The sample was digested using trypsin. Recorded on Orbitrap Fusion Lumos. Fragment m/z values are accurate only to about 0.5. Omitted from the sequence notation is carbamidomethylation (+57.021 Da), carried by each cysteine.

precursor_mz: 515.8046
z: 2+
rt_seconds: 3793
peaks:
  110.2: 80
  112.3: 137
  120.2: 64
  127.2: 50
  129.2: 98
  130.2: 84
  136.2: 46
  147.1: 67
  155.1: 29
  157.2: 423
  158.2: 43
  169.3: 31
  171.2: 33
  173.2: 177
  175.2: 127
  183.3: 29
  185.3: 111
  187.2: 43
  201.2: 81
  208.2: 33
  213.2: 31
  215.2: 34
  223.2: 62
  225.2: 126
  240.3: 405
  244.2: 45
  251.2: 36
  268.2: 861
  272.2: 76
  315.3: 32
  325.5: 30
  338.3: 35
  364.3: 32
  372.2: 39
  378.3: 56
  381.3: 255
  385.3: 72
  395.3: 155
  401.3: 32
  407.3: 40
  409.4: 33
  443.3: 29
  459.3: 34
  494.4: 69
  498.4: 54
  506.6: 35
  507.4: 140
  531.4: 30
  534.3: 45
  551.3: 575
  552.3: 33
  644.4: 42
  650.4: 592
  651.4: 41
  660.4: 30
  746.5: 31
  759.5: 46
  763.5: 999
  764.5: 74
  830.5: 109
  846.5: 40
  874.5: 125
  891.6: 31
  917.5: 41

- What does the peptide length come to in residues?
  10 residues in total.

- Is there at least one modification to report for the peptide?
  The answer is no.

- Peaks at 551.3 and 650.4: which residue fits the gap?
  The two peaks differ by 99.1; this matches valine (V), residue mass 99.1.

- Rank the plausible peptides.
  APVLVAFTGR, probability 98%

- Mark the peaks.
  175.2 y1; 551.3 y5; 650.4 y6; 763.5 y7; 169.3 b2; 268.2 b3; 381.3 b4; 157.2 y1-H2O; 215.2 y2-NH3; 315.3 y3-H2O; 746.5 y7-NH3; 240.3 a3; 120.2 immonium F; 552.3 y5 isotope; 651.4 y6 isotope; 764.5 y7 isotope

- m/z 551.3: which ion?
  The ion y5 accounts for m/z 551.3: the last 5 residues (AFTGR), charge 1+.

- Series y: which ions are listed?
  y1, y5, y6 and y7.

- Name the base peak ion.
  The ion at m/z 763.5 is y7, corresponding to the last 7 residues (LVAFTGR), charge 1+.

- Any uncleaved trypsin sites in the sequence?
  There are none.